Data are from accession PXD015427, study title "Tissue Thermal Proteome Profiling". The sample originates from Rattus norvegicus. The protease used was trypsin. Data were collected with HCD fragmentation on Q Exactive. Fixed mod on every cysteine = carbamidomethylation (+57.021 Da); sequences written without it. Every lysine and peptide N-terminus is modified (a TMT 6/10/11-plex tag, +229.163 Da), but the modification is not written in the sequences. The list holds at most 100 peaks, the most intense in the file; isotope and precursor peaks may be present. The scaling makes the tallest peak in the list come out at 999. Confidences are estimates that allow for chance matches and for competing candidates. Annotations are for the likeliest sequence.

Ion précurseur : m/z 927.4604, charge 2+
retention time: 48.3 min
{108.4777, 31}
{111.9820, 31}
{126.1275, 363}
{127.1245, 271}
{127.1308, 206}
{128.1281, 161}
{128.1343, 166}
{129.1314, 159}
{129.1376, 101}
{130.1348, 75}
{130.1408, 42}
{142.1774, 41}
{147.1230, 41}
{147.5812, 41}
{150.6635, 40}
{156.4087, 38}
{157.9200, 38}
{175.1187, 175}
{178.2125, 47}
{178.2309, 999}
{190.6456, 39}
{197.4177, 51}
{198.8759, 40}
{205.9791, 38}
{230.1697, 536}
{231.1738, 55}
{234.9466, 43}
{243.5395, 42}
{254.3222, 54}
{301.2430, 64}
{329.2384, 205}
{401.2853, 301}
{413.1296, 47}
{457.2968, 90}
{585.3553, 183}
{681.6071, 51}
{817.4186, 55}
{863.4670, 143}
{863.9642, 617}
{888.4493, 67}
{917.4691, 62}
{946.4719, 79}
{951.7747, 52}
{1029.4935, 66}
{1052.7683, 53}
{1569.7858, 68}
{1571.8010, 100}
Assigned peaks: reporter ion = 126.1275 | reporter ion = 127.1245 | reporter ion = 127.1308 | reporter ion = 128.1281 | reporter ion = 128.1343 | reporter ion = 129.1314 | reporter ion = 129.1376 | reporter ion = 130.1348 | reporter ion = 130.1408 | y1 = 175.1187 | cleaved tag = 230.1697 | cleaved tag iso1 = 231.1738 | a1 = 301.2430 | b1 = 329.2384 | y3 = 401.2853 | b2 = 457.2968 | b3 = 585.3553
Top hit: VQQACEM[Oxidation]VM[Oxidation]DILR
Reliability: 90%
PTMs: oxidation on M7 and oxidation on M9
Theoretical neutral mass: 1852.9048 Da
Precursor mass error: +0.8 ppm
Organism: Rattus norvegicus
Observed mass: 1852.906 Da
Order not fixed by the main ion series: A4-D10